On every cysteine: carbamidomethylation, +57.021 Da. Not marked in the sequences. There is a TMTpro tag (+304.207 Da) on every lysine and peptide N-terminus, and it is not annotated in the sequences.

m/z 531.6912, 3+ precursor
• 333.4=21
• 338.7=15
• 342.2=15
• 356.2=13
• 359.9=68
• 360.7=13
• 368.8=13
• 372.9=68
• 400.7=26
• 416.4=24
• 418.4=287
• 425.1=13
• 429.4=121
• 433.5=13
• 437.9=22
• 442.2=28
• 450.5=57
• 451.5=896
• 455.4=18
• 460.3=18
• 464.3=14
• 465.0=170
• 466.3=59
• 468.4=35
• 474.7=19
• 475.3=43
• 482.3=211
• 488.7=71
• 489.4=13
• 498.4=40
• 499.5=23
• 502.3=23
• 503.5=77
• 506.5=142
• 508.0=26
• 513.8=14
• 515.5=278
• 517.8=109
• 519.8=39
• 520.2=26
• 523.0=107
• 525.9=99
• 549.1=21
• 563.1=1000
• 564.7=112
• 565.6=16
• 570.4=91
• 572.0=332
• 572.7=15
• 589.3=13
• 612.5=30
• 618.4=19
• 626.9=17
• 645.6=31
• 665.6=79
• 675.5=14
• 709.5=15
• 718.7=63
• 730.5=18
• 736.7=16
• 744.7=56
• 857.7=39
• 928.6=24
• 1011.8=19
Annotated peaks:
y1	451.5
y2	564.7
y3	665.6
y3^2	333.4
y4	736.7
b1	418.4
b3	645.6
b4	744.7
b4^2	372.9
b5	857.7
b5^2	429.4
b6^2	465.0
b7^2	515.5
b8^2	572.0
y4-H2O^2	359.9
y5-H2O^2	416.4
y7-H2O^2	523.0
b7-H2O^2	506.5
b8-H2O^2	563.1
a2	503.5
precursor-H2O^3	525.9
y2 13C	565.6
Top candidate: LLNVLATIK
Est. probability: 99%
Also possible: -
PTMs: only the fixed ones | Elemental formula: C62[13C]14H135N13[15N]4O18 | Error: -0.3 ppm | Intensity explained: 74% | Bonds covered: 7 of 8 | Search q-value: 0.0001 | Taxon: Mus musculus | Observed mass: 1592.052 Da

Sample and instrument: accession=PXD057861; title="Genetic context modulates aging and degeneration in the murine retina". Taxonomy: Mus musculus. The sample: material: retina; mixed conditions: nine mouse strains at 4, 12 and 18 months, both sexes, plus pooled carrier channel. The digestion used trypsin. For these measurements the instrument was Orbitrap Eclipse and fragmentation was done by CID. The fragment scans are low resolution (about ±0.5 m/z).